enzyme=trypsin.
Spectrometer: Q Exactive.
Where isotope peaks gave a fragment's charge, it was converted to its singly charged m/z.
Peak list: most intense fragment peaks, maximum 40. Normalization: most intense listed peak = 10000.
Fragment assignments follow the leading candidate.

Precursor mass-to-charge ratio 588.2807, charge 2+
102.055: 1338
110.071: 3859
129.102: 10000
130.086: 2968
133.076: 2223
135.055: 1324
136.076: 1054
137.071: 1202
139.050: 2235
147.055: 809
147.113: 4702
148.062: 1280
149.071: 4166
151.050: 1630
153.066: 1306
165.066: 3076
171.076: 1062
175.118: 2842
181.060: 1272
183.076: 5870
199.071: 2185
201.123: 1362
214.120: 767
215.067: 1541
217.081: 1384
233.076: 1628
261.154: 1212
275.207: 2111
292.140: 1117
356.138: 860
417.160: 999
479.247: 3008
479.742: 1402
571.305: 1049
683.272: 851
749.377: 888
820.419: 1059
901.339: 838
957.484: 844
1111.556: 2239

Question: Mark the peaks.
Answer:
y1	147.113
y2	275.207
y6	749.377
y7	820.419
y8	957.484
y8^2+	479.247
b3	356.138
b8	901.339
y1-H2O	129.102
y1-NH3	130.086
b3-CH4SO	292.140
Imm-E	102.055
Imm-H	110.071

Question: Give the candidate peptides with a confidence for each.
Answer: M[Oxidation]AHAMDEVKK (prob. 0.99)

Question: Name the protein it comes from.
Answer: KH domain-containing, RNA-binding, signal transduction-associated protein 1 (khdrbs1a, Q6NW56), residues 157 to 166.

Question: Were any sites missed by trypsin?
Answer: missed=1; after K9.

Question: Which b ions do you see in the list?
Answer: b3 and b8.

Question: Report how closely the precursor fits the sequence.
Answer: Since the calculated m/z is 588.2810, the error works out to -0.5 ppm.